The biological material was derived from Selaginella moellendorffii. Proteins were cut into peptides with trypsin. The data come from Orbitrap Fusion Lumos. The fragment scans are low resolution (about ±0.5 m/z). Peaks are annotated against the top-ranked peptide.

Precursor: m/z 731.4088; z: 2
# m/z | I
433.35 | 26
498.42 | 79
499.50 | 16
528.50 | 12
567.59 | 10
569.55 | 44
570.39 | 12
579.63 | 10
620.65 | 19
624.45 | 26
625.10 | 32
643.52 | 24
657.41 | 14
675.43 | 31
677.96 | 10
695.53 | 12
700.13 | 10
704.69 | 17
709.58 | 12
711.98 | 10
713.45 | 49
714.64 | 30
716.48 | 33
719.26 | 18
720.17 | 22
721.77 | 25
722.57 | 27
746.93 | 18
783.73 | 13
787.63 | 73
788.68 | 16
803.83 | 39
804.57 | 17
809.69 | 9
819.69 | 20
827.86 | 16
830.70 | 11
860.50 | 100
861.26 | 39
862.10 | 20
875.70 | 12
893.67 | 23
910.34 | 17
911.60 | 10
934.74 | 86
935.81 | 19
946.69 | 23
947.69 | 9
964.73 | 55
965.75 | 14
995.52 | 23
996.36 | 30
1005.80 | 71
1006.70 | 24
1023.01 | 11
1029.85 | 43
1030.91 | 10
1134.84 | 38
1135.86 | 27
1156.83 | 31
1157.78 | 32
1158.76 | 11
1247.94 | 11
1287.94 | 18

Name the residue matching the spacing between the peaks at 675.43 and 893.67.
Gap of 218.24 observed, consistent with residue mass 218.07 for tryptophan (W) with dioxidation.

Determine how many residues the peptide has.
12 residues long.

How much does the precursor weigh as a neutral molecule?
1460.803 Da, found by subtracting 1.00728 from the m/z and multiplying the difference by 2.

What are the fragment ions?
y4 498.42
y4 13C 499.50
b5 528.50
y5 569.55
y5 13C 570.39
b6 675.43
p-H2O²⁺ 722.57
y6 787.63
y6 13C 788.68
b7-H2O 875.70
b7 893.67
y7 934.74
y7 13C 935.81
b8-H2O 946.69
b8-H2O 13C 947.69
b8 964.73
b8 13C 965.75
y8 1005.80
y8 13C 1006.70
y9 1134.84
y9 13C 1135.86
b10-H2O 1156.83
y10 1247.94
b11 1287.94

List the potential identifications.
1. TLLEAFW[Dioxidation]APIIR (confidence 90%)

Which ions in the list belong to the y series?
y4, y5, y6, y7, y8, y9 and y10.

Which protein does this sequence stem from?
Uncharacterized protein (SELMODRAFT_442465, D8RTM8), residues 70 to 81; the same sequence is also encoded elsewhere (other genes: 1).

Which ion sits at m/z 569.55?
m/z: 569.55 | Ion: y5 | Description: the last 5 residues (APIIR), charge 1+